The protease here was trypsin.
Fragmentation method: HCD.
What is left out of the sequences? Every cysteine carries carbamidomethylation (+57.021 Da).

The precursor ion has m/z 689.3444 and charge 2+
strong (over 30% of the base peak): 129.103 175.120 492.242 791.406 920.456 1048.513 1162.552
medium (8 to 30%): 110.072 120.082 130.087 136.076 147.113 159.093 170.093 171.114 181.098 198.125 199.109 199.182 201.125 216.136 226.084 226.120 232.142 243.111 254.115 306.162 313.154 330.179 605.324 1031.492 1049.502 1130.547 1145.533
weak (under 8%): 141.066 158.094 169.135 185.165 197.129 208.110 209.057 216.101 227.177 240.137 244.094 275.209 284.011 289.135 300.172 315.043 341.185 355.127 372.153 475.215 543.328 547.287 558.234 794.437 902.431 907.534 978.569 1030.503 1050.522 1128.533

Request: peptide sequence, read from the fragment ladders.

A neutral mass of 1376.674 Da follows from the precursor at m/z 689.3444 with charge 2+.

y series from the C-terminal end, starting value H2O + H+ (19.018):
y1 175.120: +156.102 = R
y2 306.162: +131.042 = M
y3 492.242: +186.080 = W
y4 605.324: +113.082 = L/I
y5 791.406: +186.082 = W
y6 920.456: +129.050 = E
y7 1048.513: +128.057 = Q
y8 1162.552: +114.039 = N
From the last y ion to the intact peptide (MH+): 215.13 = a gap consistent with K + S

The b-ion series, read from the N-terminus, with a start of 1.007 (one proton):
b2 216.136: +215.129 = a gap consistent with K + S
b3 330.179: +114.043 = N

Putting the steps together: <215.129>NQEWLWMR. This is not a full sequence. Leu and Ile weigh the same, so both are written L.

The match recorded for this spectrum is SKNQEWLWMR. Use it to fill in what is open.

215.129 = SK (calculated 215.127)
Its calculated mass is 1376.666 Da, and the precursor gives 1376.674.

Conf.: high, 99%
Interpreted peaks:
y1-NH3: 158.094
immonium W: 159.093
y1: 175.120
b2-H2O: 198.125
b2-NH3: 199.109
b2: 216.136
internal-NQ: 243.111
y2-NH3: 289.135
internal-WL: 300.172
y2: 306.162
b3-NH3: 313.154
b3: 330.179
internal-NQE: 372.153
y3-NH3: 475.215
y3: 492.242
internal-NQEW: 558.234
y4: 605.324
y5: 791.406
y6: 920.456
y7-H2O: 1030.503
y7-NH3: 1031.492
y7: 1048.513
y8-NH3: 1145.533
y8: 1162.552